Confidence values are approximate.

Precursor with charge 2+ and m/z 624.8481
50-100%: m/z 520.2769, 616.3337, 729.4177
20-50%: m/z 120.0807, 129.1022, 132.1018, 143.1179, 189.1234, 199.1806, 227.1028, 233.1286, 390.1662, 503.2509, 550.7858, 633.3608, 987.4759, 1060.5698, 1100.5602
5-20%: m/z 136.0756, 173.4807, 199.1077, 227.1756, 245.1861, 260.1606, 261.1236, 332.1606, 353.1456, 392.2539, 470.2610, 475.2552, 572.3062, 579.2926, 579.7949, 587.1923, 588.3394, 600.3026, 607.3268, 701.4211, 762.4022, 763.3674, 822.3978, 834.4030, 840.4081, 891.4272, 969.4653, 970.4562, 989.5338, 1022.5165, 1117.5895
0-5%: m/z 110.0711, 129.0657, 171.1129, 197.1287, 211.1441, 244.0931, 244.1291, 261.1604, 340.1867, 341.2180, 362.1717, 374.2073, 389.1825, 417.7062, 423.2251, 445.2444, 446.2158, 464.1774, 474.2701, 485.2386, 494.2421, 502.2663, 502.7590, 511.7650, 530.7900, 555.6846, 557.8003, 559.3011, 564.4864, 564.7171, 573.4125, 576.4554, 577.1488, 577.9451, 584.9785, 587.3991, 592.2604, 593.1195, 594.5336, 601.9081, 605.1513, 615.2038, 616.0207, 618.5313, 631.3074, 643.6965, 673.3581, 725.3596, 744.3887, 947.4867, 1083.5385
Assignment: LLPEYLPYAGI (98%)
Precursor mass error: +1.2 ppm
Share of listed intensity explained: 60%
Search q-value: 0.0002
From protein: Activating molecule in BECN1-regulated autophagy protein 1 (AMBRA1, Q9C0C7)
Position in protein: 810-820
Taxon: Homo sapiens
Order taken from the database: P3-Y5
Annotated peaks: 129.0657 -> int AG; 132.1018 -> y1+; 136.0756 -> Imm-Y; 171.1129 -> y2-H2O+; 189.1234 -> y2+; 199.1077 -> int PE-CO; 199.1806 -> a2+; 211.1441 -> int LP; 227.1028 -> int PE; 227.1756 -> b2+; 233.1286 -> int PY-CO; 260.1606 -> y3+; 261.1236 -> int PY; 332.1606 -> int PYA; 340.1867 -> int LPE; 374.2073 -> int YLP; 389.1825 -> int PYAG; 390.1662 -> int PEY; 423.2251 -> y4+; 445.2444 -> int LPYA; 503.2509 -> int LPEY; 520.2769 -> y5+; 588.3394 -> a5+; 600.3026 -> int PEYLP; 616.3337 -> b5+; 633.3608 -> y6+; 701.4211 -> a6+; 729.4177 -> b6+; 763.3674 -> int PEYLPY; 989.5338 -> b8+; 1022.5165 -> y9+; 1060.5698 -> b9+; 1117.5895 -> b10+

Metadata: Organism(s): Homo sapiens. Conditions of this sample: run type: fraction series; strain: SK-N-MC expressing HLA-A*02:01; material: cells; health: Ewing sarcoma; treatment: interferon gamma; dose: 100 IU/mL; time: 24 h; extract: HLA class I peptides (bb7.2 immunoprecipitation); fraction: 4. Which protease was used? None; the peptides were measured undigested. Setup: Orbitrap Fusion, HCD.